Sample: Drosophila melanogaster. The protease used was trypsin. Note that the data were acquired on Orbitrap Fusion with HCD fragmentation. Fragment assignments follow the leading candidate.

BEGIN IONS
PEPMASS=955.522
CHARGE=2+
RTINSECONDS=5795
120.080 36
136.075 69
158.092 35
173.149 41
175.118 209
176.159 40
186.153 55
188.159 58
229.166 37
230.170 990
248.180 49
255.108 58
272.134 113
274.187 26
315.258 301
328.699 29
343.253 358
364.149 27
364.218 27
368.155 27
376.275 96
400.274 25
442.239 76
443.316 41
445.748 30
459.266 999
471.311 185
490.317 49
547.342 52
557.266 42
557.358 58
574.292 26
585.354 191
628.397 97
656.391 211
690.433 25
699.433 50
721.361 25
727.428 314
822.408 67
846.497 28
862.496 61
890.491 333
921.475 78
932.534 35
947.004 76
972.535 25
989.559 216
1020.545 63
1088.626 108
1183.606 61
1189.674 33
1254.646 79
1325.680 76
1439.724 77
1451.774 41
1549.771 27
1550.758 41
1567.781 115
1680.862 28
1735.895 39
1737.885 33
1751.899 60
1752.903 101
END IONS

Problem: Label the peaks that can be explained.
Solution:
ion	m/z
y1 +R	175.118
y4 +GLN	459.266
y5 +D	574.292
y6 +F	721.361
y7 +T	822.408
y8 +V	921.475
y9 +V	1020.545
y10 +Y	1183.606
y11 +A	1254.646
y12 +A	1325.680
y13 +N	1439.724
y14 +Q	1567.781
b1 +[+229.1629]-I	343.253
b2 +Q	471.311
b3 +N	585.354
b4 +A	656.391
b5 +A	727.428
b6 +Y	890.491
b7 +V	989.559
b8 +V	1088.626
b9 +T	1189.674
b11 +FD	1451.774
y1-NH3	158.092
y2-NH3	272.134
y4-NH3	442.239
y5-NH3	557.266
y14-H2O	1549.771
y14-NH3	1550.758
b7-NH3	972.535
a1	315.258
a2	443.316
a3	557.358
a4	628.397
a5	699.433
a6	862.496
prec-NH3^2+	947.004
TFD internal	364.149
immonium F	120.080
immonium Y	136.075
whole tag	230.170

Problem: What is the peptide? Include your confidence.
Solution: [+229.1629]-IQNAAYVVTFDGLNR - almost certain

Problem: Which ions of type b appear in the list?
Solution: b1, b2, b3, b4, b5, b6, b7, b8, b9 and b11.

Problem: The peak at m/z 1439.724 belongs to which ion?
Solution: What appears at m/z 1439.724 is y13, namely the last 13 residues (NAAYVVTFDGLNR), charge 1+.